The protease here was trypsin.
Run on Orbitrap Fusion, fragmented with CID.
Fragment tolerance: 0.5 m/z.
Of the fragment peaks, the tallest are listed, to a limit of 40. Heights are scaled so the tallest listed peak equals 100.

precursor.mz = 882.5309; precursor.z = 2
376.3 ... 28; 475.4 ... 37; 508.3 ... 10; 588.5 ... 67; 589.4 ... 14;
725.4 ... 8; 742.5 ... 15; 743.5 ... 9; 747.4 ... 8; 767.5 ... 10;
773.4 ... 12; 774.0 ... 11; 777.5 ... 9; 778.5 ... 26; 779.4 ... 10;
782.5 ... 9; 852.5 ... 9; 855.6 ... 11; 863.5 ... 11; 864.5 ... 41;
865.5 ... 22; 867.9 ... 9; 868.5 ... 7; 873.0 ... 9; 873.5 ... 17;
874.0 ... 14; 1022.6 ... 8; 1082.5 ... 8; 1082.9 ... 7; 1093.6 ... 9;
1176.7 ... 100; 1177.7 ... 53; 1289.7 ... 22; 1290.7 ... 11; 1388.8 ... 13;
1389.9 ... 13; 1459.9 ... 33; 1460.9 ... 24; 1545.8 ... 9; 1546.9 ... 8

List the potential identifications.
{"(itraq8)-AVIPSHLAYGK(itraq8)": "near certain"}

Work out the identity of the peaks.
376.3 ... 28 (b1+); 475.4 ... 37 (b2+); 508.3 ... 10 (y2+); 588.5 ... 67 (b3+); 589.4 ... 14 (b3+ iso1);
725.4 ... 8 (y4-NH3+); 742.5 ... 15 (y4+); 743.5 ... 9 (y4+ iso1); 747.4 ... 8 (none); 767.5 ... 10 (none);
773.4 ... 12 (none); 774.0 ... 11 (none); 777.5 ... 9 (none); 778.5 ... 26 (none); 779.4 ... 10 (none);
782.5 ... 9 (none); 852.5 ... 9 (none); 855.6 ... 11 (y5+); 863.5 ... 11 (none); 864.5 ... 41 (none);
865.5 ... 22 (none); 867.9 ... 9 (none); 868.5 ... 7 (none); 873.0 ... 9 (none); 873.5 ... 17 (prec-H2O++);
874.0 ... 14 (none); 1022.6 ... 8 (b7+); 1082.5 ... 8 (none); 1082.9 ... 7 (none); 1093.6 ... 9 (b8+);
1176.7 ... 100 (y8+); 1177.7 ... 53 (y8+ iso1); 1289.7 ... 22 (y9+); 1290.7 ... 11 (y9+ iso1); 1388.8 ... 13 (y10+);
1389.9 ... 13 (y10+ iso1); 1459.9 ... 33 (none); 1460.9 ... 24 (none); 1545.8 ... 9 (none); 1546.9 ... 8 (none)